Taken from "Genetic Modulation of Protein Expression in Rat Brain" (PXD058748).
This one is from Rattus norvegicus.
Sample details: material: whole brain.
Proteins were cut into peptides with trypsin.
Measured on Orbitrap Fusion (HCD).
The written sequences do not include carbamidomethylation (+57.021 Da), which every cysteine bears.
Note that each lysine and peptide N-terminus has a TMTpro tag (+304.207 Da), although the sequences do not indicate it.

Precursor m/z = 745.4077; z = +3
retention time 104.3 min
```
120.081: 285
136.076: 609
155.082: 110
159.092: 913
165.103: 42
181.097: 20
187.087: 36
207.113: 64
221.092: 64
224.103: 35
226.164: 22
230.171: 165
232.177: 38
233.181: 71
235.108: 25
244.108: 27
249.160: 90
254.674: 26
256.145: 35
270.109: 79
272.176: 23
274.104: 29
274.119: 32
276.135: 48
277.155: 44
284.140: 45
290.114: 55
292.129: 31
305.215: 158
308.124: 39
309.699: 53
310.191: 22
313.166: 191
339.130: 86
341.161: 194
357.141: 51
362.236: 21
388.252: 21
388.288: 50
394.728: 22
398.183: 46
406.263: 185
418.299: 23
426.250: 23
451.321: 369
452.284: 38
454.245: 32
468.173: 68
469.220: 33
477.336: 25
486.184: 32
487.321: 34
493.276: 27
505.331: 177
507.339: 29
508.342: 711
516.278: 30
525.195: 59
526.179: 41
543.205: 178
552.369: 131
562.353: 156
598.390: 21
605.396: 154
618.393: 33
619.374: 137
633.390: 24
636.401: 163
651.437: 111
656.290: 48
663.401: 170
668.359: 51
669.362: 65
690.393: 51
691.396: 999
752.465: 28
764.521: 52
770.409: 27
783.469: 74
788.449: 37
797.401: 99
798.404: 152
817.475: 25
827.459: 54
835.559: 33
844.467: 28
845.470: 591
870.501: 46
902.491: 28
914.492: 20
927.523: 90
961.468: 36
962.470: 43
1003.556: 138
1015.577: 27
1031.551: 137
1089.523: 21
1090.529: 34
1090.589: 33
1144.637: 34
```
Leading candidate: TVGEPGWLYGSFQGK [0.99]
PTMs: only the fixed ones
Chemical formula: C92[13C]14H158N20[15N]4O28
Monoisotopic mass: 2233.2028 Da
Precursor error: -0.7 ppm
Bonds covered: 14 of 14
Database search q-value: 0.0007
Precursor neutral mass: 2233.201 Da
What each peak is: {"120.081": "imm. F", "136.076": "imm. Y", "155.082": "PG internal", "159.092": "imm. W", "207.113": "SF-28 internal", "221.092": "YG internal", "226.164": "y1^2", "235.108": "SF internal", "244.108": "GW internal", "249.160": "LY-28 internal", "254.674": "y2^2", "274.119": "GSF-18 internal", "276.135": "FQ internal", "277.155": "LY internal", "290.114": "YGS-18 internal", "292.129": "GSF internal", "305.215": "whole tag", "308.124": "YGS internal", "310.191": "y3-17^2", "341.161": "PGW internal", "406.263": "b1", "451.321": "y1", "454.245": "PGWL internal", "477.336": "a2", "487.321": "b2-18", "505.331": "b2", "508.342": "y2", "562.353": "b3", "618.393": "y3-18", "619.374": "y3-17", "636.401": "y3", "663.401": "a4", "691.396": "b4", "783.469": "y4", "788.449": "b5", "817.475": "a6", "827.459": "b6-18", "845.470": "b6", "870.501": "y5", "927.523": "y6", "1003.556": "a7", "1031.551": "b7", "1090.589": "y7", "1144.637": "b8"}